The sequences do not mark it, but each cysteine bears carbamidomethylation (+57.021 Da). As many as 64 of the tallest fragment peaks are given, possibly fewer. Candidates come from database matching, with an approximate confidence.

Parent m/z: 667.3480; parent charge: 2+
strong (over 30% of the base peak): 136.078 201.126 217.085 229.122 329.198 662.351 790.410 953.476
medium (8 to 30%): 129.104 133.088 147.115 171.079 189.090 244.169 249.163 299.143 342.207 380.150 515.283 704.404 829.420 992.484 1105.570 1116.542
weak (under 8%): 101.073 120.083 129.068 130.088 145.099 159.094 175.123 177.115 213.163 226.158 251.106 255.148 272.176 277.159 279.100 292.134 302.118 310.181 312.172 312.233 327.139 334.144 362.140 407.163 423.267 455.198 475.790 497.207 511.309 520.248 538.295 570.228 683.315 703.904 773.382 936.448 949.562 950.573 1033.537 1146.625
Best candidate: DILYYQDIYK
Confidence: near certain, 99%
Modified residues: none
Elemental formula: C64H92N12O19
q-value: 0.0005
Source protein: Uncharacterized protein (CNY62_12665, A0A1D2K4U7)
Location: 184-193
Protein's organism: Brochothrix thermosphacta
Stretches of unproven order: D1-I2, Y5-Q6
Peak identities:
- 101.073: immonium Q
- 129.104: y1-H2O
- 130.088: y1-NH3
- 136.078: immonium Y
- 147.115: y1
- 201.126: a2
- 229.122: b2
- 310.181: y2
- 342.207: b3
- 407.163: internal YQD
- 423.267: y3
- 455.198: internal YYQ
- 520.248: internal YQDI
- 538.295: y4
- 570.228: internal YYQD
- 829.420: y6
- 992.484: y7
- 1105.570: y8

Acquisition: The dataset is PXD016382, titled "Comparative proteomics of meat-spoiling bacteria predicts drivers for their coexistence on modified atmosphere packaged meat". Sample details: material: bacterial cells; medium: meat simulation medium; time: exponential growth phase. Peptides were generated by digestion with trypsin. Acquisition: HCD on Q Exactive HF-X.